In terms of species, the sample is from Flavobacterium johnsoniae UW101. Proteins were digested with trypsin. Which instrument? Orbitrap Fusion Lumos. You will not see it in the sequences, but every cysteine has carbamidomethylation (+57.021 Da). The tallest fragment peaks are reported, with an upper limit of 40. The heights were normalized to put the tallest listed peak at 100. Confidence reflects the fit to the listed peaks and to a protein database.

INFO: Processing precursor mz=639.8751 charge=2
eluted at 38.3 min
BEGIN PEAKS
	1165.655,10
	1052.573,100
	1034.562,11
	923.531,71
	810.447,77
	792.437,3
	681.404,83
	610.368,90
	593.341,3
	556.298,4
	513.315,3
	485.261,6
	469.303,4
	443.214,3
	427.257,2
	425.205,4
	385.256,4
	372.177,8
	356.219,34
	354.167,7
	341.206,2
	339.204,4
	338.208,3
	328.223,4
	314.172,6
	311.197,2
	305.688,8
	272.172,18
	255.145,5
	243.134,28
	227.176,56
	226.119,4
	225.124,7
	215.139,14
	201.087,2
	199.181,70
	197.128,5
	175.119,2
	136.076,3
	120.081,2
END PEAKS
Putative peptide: ILELEAPQLPR
How sure: almost certain
Could also be: n/a
PTMs: none | Chemical formula: C58H99N15O17 | Error: +1.0 ppm | Intensity explained: 97% | From protein: Lipoprotein (Fjoh_3984, A5FCS9) | Protein positions: 178-188 | Protein's organism: Flavobacterium johnsoniae | Residues the ladder does not order: none
Interpreted peaks: y1 at 175.12, a2 at 199.18, internal EA at 201.09, internal LE-28 at 215.14, internal LE-18 at 225.12, internal PQ at 226.12, b2 at 227.18, internal LE at 243.13, y2-17 at 255.15, y2 at 272.17, y5^2 at 305.69, internal LEA at 314.17, a3 at 328.22, b3-18 at 338.21, internal PQL at 339.20, y6^2 at 341.21, internal ELE-18 at 354.17, b3 at 356.22, internal ELE at 372.18, y3 at 385.26, internal ELEA at 443.21, b4 at 469.30, internal LELE at 485.26, y4 at 513.32, y5-17 at 593.34, y5 at 610.37, y6 at 681.40, y7-18 at 792.44, y7 at 810.45, y8 at 923.53, y9-18 at 1034.56, y9 at 1052.57, y10 at 1165.66